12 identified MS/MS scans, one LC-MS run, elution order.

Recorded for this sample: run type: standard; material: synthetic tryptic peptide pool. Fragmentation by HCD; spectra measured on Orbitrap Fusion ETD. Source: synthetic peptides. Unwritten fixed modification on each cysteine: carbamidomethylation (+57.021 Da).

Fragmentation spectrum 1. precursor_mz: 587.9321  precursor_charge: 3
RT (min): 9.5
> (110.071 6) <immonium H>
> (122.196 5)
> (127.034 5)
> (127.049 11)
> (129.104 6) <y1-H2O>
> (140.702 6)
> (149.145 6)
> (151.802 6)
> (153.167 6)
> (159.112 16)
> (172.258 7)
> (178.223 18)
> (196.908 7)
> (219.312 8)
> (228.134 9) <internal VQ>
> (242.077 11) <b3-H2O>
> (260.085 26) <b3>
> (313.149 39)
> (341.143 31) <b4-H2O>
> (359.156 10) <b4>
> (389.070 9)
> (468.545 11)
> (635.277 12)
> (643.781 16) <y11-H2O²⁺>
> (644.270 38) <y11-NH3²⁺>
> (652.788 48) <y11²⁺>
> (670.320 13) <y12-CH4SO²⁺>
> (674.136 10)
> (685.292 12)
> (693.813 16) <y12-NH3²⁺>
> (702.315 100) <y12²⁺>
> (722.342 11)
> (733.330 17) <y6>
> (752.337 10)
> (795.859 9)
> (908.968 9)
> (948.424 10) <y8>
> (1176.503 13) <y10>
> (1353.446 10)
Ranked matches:
1) GDSVVQNNNTSQM[Oxidation]SHK (prob. 90%)
Elemental formula: C68H112N24O29S
Theoretical neutral mass: 1760.7748 Da
Precursor mass error: -0.2 ppm
Explained intensity: 60%
Specificity: one end was not made by the enzyme

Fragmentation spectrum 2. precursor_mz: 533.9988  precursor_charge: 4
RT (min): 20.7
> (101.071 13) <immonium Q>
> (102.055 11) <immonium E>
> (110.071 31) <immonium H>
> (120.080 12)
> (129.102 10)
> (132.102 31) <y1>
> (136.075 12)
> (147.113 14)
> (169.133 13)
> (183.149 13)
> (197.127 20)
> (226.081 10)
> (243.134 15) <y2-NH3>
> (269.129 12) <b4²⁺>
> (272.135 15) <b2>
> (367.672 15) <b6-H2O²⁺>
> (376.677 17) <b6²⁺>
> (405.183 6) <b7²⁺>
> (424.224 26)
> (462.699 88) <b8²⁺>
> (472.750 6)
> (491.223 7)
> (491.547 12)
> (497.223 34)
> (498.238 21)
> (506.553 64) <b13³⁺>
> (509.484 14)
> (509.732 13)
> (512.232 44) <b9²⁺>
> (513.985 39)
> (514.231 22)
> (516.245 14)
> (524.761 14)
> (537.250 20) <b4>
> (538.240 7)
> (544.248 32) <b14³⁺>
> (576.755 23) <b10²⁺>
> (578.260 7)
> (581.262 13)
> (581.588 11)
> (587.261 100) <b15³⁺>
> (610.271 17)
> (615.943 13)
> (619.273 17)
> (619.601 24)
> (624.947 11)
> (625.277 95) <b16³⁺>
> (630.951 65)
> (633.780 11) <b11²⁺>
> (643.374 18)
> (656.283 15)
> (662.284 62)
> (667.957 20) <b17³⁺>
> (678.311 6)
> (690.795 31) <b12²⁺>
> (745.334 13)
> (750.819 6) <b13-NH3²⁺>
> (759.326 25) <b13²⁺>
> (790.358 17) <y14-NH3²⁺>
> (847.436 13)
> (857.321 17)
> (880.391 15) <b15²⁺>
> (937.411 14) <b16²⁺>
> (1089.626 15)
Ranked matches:
1) RDQHSQGDVENNHIENQL (prob. 99%)
Elemental formula: C85H133N31O34
Theoretical neutral mass: 2131.9631 Da
Precursor mass error: +1.4 ppm
Explained intensity: 54%
Specificity: one end was not made by the enzyme

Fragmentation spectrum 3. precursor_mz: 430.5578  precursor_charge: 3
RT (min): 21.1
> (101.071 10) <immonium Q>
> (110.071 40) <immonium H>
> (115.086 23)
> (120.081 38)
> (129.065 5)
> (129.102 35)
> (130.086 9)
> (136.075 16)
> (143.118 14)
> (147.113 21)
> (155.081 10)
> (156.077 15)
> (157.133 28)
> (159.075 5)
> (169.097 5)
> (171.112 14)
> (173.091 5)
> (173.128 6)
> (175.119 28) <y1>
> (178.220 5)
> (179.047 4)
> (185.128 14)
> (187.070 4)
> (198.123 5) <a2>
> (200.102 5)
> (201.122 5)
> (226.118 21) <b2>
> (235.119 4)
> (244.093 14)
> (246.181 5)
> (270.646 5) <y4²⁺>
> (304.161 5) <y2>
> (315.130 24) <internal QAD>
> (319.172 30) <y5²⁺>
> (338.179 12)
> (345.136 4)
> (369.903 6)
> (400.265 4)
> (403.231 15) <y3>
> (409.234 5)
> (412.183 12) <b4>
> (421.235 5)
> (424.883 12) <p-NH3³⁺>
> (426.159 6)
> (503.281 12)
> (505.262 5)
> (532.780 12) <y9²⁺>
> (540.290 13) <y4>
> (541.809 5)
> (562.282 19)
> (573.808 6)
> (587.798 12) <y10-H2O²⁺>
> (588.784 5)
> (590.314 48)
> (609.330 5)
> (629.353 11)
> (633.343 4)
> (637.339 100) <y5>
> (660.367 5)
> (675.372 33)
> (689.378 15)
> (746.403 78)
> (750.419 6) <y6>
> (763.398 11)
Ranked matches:
1) PQADQLPHVER (prob. 99%)
Elemental formula: C55H88N18O18
Theoretical neutral mass: 1288.6524 Da
Precursor mass error: -0.6 ppm
Explained intensity: 36%
Specificity: one end was not made by the enzyme

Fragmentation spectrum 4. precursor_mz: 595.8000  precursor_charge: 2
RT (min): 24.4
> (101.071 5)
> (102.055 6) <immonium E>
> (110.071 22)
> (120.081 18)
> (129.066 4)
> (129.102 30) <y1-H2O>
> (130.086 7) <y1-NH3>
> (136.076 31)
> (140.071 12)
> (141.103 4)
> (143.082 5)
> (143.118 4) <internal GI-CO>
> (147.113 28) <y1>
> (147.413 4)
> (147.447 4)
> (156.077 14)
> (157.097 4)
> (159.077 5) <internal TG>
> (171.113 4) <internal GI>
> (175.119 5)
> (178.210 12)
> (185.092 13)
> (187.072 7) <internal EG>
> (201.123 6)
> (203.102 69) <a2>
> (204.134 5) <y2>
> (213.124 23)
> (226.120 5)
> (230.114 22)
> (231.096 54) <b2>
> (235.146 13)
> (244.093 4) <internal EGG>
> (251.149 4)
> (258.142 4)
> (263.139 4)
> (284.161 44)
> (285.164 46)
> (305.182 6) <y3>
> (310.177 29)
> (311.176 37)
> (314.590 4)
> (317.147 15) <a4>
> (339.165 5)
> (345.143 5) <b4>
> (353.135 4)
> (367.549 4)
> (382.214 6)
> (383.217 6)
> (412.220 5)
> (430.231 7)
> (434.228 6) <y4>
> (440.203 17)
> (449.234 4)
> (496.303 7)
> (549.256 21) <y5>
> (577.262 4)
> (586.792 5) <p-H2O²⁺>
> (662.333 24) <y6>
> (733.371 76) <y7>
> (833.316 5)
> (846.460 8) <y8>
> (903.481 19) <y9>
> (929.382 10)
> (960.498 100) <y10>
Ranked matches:
1) TEGGIALDETGK (prob. 99%)
Elemental formula: C49H83N13O21
Theoretical neutral mass: 1189.5826 Da
Precursor mass error: +2.4 ppm
Explained intensity: 51%
Specificity: one end was not made by the enzyme

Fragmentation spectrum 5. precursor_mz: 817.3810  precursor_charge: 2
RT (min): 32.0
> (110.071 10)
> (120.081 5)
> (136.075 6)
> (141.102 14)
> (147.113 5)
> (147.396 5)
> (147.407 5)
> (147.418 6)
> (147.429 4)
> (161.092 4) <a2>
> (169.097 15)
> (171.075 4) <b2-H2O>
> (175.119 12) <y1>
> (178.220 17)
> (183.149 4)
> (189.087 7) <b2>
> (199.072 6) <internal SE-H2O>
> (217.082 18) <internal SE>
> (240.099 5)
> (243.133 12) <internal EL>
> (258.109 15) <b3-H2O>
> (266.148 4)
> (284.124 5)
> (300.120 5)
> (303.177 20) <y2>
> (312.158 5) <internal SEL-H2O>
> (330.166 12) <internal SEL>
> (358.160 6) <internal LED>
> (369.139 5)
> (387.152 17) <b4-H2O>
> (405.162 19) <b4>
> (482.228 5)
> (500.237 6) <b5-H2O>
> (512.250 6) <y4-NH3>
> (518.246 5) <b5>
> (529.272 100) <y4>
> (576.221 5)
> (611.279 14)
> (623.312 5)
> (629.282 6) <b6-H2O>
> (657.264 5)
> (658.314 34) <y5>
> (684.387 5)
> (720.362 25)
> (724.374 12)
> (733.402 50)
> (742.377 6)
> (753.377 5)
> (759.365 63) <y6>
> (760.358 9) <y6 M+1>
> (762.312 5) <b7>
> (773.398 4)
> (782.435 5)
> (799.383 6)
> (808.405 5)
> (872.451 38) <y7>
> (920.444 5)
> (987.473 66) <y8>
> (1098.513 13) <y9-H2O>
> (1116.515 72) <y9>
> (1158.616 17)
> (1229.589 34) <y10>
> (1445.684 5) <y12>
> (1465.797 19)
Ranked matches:
1) STSELEDLTEPEQR (prob. 99%)
Elemental formula: C66H108N18O30
Theoretical neutral mass: 1632.7479 Da
Precursor mass error: -0.3 ppm
Explained intensity: 66%
Specificity: one end was not made by the enzyme

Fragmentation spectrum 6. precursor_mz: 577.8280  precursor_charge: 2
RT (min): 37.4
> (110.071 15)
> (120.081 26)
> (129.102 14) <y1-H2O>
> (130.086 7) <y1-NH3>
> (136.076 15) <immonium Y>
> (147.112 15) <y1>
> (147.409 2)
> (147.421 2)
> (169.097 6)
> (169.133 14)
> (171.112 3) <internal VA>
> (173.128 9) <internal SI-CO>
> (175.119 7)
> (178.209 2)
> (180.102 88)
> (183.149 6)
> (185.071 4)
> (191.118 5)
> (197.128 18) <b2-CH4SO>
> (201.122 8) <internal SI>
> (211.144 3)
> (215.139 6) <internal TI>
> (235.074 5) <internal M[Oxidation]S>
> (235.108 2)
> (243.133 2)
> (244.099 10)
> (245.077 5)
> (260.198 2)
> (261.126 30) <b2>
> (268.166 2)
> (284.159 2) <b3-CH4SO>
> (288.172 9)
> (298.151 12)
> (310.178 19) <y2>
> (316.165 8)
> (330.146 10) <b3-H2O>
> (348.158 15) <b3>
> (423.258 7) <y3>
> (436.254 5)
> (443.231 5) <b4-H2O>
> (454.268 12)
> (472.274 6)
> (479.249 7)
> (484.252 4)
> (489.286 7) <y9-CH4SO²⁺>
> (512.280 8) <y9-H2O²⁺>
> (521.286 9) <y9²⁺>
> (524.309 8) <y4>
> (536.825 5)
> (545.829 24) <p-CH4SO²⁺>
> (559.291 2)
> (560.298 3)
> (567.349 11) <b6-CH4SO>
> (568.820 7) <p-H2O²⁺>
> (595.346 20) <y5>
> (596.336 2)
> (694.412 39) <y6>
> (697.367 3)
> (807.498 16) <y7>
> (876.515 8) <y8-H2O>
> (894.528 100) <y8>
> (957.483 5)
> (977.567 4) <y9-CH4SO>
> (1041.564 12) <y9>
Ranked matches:
1) LM[Oxidation]SIVATIYK (prob. 99%)
Elemental formula: C53H91N11O15S
Theoretical neutral mass: 1153.6417 Da
Precursor mass error: -0.2 ppm
Explained intensity: 61%
Specificity: one end was not made by the enzyme

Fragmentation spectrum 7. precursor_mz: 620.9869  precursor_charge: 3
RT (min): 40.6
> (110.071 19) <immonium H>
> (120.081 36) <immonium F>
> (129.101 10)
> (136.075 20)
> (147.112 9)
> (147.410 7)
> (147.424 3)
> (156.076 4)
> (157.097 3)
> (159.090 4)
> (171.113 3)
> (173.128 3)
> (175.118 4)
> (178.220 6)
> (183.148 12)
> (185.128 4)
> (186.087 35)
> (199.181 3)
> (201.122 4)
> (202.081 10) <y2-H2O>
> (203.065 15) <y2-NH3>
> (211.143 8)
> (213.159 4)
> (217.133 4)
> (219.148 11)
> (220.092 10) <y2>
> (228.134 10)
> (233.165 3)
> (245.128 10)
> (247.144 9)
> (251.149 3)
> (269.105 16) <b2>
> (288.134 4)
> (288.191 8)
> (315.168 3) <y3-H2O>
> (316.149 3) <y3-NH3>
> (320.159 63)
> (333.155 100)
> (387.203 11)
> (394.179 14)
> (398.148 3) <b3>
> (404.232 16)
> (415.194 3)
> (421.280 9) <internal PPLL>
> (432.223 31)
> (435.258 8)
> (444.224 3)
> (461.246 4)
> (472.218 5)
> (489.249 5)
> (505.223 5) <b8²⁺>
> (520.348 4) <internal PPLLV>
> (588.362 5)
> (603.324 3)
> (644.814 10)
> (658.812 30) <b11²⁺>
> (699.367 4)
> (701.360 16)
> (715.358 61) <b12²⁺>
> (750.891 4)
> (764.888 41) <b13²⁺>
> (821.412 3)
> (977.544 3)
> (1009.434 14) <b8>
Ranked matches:
1) MHEQQFAHPPLLVLNS (prob. 90%)
Elemental formula: C84H129N23O23S
Theoretical neutral mass: 1859.9352 Da
Precursor mass error: +1.9 ppm
Explained intensity: 35%
Specificity: one end was not made by the enzyme

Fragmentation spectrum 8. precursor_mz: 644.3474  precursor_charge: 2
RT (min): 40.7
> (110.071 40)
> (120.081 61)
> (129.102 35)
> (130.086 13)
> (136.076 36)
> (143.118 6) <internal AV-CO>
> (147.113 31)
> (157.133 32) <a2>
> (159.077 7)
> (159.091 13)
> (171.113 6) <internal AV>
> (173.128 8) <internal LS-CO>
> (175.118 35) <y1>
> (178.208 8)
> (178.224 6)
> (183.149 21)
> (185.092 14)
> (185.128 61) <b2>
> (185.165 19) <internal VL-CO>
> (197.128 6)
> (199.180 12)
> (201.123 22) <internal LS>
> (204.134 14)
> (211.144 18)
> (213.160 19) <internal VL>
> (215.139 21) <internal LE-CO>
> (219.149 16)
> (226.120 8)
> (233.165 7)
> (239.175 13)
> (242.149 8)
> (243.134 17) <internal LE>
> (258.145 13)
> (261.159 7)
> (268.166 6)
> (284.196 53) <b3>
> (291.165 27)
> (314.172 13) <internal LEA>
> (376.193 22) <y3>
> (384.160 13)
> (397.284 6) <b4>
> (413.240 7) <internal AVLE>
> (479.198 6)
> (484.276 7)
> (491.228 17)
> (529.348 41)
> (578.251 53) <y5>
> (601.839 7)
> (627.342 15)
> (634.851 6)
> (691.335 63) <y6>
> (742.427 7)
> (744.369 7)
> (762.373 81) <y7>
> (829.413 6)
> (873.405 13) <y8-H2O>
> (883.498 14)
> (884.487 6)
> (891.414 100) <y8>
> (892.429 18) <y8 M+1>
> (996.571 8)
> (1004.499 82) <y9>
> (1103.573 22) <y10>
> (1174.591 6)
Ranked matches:
1) LAVLEALSDSNR (prob. 99%)
Elemental formula: C54H94N16O20
Theoretical neutral mass: 1286.6830 Da
Precursor mass error: -2.2 ppm
Explained intensity: 56%
Specificity: one end was not made by the enzyme

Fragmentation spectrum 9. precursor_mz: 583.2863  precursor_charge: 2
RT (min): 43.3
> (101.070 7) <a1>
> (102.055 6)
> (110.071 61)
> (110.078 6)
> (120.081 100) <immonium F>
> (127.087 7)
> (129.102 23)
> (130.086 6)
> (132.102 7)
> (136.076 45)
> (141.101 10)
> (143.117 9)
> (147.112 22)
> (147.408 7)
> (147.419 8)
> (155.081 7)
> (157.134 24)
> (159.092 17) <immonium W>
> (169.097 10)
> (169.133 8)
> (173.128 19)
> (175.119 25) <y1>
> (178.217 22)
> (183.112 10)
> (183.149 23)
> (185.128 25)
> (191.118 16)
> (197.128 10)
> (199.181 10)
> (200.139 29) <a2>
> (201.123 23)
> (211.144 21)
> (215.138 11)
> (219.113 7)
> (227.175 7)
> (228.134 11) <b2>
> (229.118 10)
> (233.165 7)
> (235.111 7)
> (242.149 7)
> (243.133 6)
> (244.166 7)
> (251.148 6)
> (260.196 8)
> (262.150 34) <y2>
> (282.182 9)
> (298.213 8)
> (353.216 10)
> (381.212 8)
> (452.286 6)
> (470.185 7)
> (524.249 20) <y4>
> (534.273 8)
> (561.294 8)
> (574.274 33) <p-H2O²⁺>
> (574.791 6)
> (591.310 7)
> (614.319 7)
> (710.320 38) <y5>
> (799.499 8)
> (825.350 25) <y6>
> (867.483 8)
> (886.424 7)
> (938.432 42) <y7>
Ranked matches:
1) QVLDWFDSR (prob. 99%)
Elemental formula: C53H76N14O16
Theoretical neutral mass: 1164.5564 Da
Precursor mass error: +1.4 ppm
Explained intensity: 37%
Specificity: one end was not made by the enzyme

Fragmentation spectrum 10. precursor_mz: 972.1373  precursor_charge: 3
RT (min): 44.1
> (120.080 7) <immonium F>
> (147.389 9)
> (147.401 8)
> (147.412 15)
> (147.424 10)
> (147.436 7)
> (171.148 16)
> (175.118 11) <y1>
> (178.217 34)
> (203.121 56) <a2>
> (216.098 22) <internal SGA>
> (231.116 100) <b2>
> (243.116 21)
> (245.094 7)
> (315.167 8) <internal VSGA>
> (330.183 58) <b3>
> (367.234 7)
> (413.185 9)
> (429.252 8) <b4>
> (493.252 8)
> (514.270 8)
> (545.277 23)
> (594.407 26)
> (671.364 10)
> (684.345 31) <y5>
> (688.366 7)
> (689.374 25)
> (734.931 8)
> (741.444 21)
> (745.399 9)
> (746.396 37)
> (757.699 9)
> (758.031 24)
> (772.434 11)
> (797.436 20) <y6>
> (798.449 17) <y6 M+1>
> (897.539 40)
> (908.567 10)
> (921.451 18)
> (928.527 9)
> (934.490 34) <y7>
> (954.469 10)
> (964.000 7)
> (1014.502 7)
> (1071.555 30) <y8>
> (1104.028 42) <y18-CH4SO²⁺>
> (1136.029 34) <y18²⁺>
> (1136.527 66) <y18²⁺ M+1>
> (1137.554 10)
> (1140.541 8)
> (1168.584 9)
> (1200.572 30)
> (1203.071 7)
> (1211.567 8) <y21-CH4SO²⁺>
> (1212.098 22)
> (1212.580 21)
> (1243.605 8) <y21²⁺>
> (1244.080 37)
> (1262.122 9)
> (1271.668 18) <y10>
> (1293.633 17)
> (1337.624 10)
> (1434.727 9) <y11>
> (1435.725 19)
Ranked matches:
1) MVVVSGAPM[Oxidation]SVYQDYSLHHISQFFR (prob. 90%)
Elemental formula: C132H196N34O37S2
Theoretical neutral mass: 2913.3942 Da
Precursor mass error: -1.4 ppm
Explained intensity: 47%

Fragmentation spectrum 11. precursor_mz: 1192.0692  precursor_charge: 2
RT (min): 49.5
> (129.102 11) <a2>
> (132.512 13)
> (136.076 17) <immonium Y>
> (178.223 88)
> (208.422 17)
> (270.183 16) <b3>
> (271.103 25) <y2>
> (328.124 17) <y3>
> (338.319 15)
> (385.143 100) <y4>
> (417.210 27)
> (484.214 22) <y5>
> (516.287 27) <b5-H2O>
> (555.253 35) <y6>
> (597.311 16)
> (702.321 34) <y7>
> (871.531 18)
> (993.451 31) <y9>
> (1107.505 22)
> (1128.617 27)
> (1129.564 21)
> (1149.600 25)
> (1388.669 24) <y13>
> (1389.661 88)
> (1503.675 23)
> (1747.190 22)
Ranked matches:
1) VGLYTISM[Oxidation]NPANIYQFAVGGHD (prob. 90%)
Elemental formula: C107H159N27O33S
Theoretical neutral mass: 2382.1314 Da
Precursor mass error: -3.2 ppm
Explained intensity: 46%
Specificity: one end was not made by the enzyme

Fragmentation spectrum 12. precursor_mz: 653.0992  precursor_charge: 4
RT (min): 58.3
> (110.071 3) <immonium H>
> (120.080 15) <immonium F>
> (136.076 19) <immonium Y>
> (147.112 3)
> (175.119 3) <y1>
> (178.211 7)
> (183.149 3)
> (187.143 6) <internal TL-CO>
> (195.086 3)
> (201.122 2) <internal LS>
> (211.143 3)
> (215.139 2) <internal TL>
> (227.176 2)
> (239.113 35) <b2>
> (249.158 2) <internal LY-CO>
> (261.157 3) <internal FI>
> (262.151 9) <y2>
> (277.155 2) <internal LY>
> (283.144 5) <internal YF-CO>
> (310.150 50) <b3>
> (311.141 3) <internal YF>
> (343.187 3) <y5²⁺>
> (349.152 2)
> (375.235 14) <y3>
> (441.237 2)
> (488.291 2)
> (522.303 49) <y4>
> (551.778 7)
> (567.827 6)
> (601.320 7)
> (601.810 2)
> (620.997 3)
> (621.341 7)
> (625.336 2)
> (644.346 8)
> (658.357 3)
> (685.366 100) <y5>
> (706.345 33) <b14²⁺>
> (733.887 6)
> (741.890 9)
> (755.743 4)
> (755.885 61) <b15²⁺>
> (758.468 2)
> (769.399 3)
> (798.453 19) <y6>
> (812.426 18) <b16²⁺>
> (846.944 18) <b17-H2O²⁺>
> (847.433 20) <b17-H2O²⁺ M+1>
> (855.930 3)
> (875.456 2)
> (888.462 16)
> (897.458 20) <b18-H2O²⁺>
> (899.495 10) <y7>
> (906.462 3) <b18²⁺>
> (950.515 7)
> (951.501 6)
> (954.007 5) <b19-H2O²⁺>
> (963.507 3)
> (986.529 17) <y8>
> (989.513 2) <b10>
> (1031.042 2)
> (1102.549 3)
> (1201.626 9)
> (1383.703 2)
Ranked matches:
1) THAPPGDTLVHLGDVLSTLYFISR (prob. 99%)
Elemental formula: C119H185N31O35
Theoretical neutral mass: 2608.3649 Da
Precursor mass error: +1.1 ppm
Explained intensity: 79%
Specificity: one end was not made by the enzyme